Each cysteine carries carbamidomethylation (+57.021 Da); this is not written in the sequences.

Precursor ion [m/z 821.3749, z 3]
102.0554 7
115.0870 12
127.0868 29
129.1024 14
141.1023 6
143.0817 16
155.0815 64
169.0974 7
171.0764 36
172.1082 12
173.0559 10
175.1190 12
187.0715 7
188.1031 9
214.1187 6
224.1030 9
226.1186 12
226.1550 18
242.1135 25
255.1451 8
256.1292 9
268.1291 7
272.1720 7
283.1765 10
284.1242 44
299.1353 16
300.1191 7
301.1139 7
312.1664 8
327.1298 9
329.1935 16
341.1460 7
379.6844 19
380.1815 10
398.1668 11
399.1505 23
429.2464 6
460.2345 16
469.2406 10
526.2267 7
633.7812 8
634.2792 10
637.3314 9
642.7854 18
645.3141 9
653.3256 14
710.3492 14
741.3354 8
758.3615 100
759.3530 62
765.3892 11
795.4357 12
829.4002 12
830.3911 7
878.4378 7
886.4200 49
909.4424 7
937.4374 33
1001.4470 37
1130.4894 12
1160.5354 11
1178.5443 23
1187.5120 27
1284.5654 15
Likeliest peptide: GDAGPAGPKGEPGSPGEN[Deamidated]GAP[Oxidation]GQMGPR
Confidence: almost certain
Formula: C100H156N32O39S
Precursor mass error: +4.1 ppm
Source protein: Collagen alpha-1(I) chain (COL1A1, P02452)
Location: 278-304
Taxon: Homo sapiens
Measured neutral mass: 2461.103 Da
Order not fixed by the main ion series: G1-D2, A3-G4, A6-G7, P8-E11, P12-S14, G22-Q23
Matched peaks: y1 (175.1190), y2 (272.1720), y3 (329.1935), y4 (460.2345), y6 (645.3141), y7 (758.3615), y7++ (379.6844), y8 (829.4002), y9 (886.4200), y10 (1001.4470), y11 (1130.4894), y12 (1187.5120), y13 (1284.5654), y13++ (642.7854), b2 (173.0559), b4 (301.1139), b5 (398.1668), b7 (526.2267), b11 (937.4374), b14 (1178.5443), y2-NH3 (255.1451), y3-NH3 (312.1664), y7-NH3 (741.3354), y13-H2O++ (633.7812), b14-H2O (1160.5354), a11 (909.4424), int. GP-CO (127.0868), int. PA-CO (141.1023), int. P[Oxidation]G-CO (143.0817), int. GP (155.0815), int. PA (169.0974), int. P[Oxidation]G (171.0764), int. DA (187.0715), int. PGS-H2O (224.1030), int. AGP (226.1186), int. PK (226.1550), int. PGS (242.1135), int. GPK (283.1765), int. GEP (284.1242), int. P[Oxidation]GQ (299.1353), int. DAGP (341.1460), int. PGEN[Deamidated] (399.1505), immonium E (102.0554), y13-H2O++ M+1 (634.2792)

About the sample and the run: Sample source (organism): Homo sapiens. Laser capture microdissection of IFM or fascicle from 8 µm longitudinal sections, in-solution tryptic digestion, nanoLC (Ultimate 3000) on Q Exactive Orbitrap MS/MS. Conditions of this sample: material: anterior tibialis tendon; extract: fascicle (laser capture). Digestion protease: trypsin. Acquired on Q Exactive.